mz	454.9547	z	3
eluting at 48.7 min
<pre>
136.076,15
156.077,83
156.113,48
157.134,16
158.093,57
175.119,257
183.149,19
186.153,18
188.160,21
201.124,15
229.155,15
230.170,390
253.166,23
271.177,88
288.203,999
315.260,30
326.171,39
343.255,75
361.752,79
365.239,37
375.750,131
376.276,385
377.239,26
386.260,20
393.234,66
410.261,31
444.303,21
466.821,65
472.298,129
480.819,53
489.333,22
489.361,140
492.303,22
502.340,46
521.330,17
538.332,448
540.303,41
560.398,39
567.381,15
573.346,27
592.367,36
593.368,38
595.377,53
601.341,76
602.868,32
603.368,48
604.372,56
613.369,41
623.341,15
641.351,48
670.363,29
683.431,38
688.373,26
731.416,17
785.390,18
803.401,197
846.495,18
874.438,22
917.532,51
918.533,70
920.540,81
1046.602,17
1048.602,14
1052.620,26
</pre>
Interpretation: [+229.1629]-YK[+229.1629]PLDLR [95%]
Chemical formula: C58[13C]8H109N13[15N]2O15
Calculated monoisotopic mass: 1361.8437 Da
Backbone bonds with an ion: 5 of 6
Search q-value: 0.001
Peak labels:
136.076  Y immonium
158.093  y1-NH3
175.119  y1
230.170  cleaved tag
271.177  y2-NH3
288.203  y2
326.171  internal PLD
365.239  a1
375.750  b2++
393.234  b1
480.819  b4++
538.332  b5++
613.369  y5
683.431  internal K[+229.1629]PLD

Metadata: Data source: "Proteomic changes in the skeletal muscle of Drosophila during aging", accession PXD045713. Sample organism: Drosophila melanogaster. The sample: run type: fraction series; strain: w1118; material: thorax (skeletal muscle), male; mixed conditions: age 1 week and 8 weeks; fraction: 6. Proteolysis: trypsin. Spectra from Orbitrap Fusion, fragmentation method HCD.